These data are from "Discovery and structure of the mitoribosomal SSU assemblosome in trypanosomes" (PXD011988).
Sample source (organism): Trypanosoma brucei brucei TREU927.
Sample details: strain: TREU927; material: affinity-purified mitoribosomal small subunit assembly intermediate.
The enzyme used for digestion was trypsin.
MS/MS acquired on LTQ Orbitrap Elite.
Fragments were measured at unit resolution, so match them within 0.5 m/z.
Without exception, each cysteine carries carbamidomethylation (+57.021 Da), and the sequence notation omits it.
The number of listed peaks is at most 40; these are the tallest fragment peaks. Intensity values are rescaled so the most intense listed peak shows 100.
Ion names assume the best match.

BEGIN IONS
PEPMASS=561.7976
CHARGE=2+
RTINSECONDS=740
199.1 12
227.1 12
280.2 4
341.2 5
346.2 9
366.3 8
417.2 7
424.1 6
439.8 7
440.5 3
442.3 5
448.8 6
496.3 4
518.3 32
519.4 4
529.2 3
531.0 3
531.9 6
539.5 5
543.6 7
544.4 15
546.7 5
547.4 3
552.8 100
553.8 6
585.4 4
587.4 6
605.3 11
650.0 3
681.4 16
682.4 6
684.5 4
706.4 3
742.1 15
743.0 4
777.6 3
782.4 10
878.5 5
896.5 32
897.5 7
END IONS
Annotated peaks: 346.2 y3 +GNR, 417.2 y4 +A, 518.3 y5 +T, 681.4 y6 +Y, 782.4 y7 +T, 896.5 y8 +N, 448.8 y8++, 227.1 b2 +IL, 341.2 b3 +N, 442.3 b4 +T, 605.3 b5 +Y, 706.4 b6 +T, 777.6 b7 +A, 878.5 y8-H2O, 587.4 b5-H2O, 199.1 a2, 552.8 precursor-H2O++, 519.4 y5 isotope, 682.4 y6 isotope, 897.5 y8 isotope
Hits:
* ILNTYTAGNR | 0.99
Modified residues: none | Chemical formula: C48H79N15O16 | Theoretical neutral mass: 1121.5829 Da | Mass error: -2.0 ppm | Intensity explained: 72% | Backbone bonds with an ion: 6 of 9 | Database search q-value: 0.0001 | Protein's organism: Trypanosoma brucei | Measured neutral mass: 1121.581 Da | Stretches of unproven order: G8-R10